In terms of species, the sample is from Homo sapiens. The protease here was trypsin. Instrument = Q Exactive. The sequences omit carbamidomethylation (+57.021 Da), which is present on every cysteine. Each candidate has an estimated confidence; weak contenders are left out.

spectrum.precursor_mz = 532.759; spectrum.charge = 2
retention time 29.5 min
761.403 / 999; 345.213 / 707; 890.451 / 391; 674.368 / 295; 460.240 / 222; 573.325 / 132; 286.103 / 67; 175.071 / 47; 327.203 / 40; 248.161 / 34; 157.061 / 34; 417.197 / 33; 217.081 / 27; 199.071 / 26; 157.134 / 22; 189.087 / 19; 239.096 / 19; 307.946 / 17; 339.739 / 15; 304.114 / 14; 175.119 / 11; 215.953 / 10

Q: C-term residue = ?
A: K = lysine.

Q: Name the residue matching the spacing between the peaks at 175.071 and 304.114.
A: Observed 129.043, residue mass 129.043, matched to glutamate (E).

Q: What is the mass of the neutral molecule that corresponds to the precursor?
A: 1063.503 Da, found by subtracting 1.00728 from the m/z and multiplying the difference by 2.

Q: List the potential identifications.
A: SSESTLDPTK
Probability correct: 99%

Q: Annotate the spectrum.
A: 157.061 is b2-H2O, 175.071 is b2, 189.087 is int ST, 199.071 is int SE-H2O, 217.081 is int SE, 248.161 is y2, 286.103 is b3-H2O, 304.114 is b3, 327.203 is y3-H2O, 345.213 is y3, 417.197 is int STLD, 460.240 is y4, 573.325 is y5, 674.368 is y6, 761.403 is y7, 890.451 is y8

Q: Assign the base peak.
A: It is y7 at m/z 761.403: the last 7 residues (STLDPTK), charge 1+.

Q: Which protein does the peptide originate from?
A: Fibrillin-1 (FBN1, P35555), residues 833 to 842.